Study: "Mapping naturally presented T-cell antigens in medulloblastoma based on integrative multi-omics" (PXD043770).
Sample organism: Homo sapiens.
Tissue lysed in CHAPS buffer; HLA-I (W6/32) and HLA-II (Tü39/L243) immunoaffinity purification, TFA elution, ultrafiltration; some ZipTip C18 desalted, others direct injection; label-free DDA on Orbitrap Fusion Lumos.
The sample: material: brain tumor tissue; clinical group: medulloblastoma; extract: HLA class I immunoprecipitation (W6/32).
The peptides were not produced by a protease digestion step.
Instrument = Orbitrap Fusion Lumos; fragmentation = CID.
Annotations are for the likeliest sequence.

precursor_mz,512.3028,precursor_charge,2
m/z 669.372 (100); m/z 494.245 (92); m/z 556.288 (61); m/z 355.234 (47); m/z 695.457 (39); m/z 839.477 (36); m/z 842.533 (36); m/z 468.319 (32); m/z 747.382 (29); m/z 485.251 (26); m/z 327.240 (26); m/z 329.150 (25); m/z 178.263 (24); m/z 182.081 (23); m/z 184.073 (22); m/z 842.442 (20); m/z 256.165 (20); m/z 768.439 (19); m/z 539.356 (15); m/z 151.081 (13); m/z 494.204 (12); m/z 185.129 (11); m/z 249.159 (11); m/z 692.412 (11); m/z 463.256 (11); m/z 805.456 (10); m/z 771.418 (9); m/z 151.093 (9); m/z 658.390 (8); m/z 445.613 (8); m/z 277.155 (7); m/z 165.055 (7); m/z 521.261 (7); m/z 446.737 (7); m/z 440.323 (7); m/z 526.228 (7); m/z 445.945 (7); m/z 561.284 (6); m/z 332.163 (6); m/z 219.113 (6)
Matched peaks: 182.081 (y1), 329.150 (y2), 485.251 (y3), 556.288 (y4), 669.372 (y5), 768.439 (y6), 839.477 (y7), 185.129 (b2), 256.165 (b3), 355.234 (b4), 468.319 (b5), 539.356 (b6), 695.457 (b7), 842.533 (b8), 327.240 (a4), 440.323 (a5)
Ranking:
1. IAAVIARFY (confidence 0.99)
Calculated monoisotopic mass: 1022.5913 Da
Precursor mass error: -0.2 ppm
Intensity explained: 60%
Protein: Interferon alpha-inducible protein 27, mitochondrial (IFI27, P40305)
Position in protein: 114-122
Taxon: Homo sapiens
Neutral mass: 1022.591 Da
Order not fixed by the main ion series: I1-A2